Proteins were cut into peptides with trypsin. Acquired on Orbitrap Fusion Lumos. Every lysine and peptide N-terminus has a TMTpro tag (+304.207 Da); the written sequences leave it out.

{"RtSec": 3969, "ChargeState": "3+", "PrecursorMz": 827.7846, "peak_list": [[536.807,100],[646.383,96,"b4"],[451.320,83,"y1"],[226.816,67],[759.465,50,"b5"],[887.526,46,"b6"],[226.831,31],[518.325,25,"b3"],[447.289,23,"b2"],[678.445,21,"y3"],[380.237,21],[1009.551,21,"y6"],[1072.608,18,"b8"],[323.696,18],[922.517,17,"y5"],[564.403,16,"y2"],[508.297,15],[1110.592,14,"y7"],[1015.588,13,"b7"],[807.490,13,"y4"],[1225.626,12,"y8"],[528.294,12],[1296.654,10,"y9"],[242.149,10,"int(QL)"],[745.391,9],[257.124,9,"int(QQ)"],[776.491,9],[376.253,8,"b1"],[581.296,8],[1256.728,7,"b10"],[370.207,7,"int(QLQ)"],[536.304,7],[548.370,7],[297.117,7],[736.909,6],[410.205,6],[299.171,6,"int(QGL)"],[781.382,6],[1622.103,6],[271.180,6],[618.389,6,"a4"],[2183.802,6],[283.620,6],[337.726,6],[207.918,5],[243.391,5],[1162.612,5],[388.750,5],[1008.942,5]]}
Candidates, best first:
1. AAAQLQQGLADTSDENLK, 99%
Modifications: only the fixed ones
Bond coverage: 17 of 17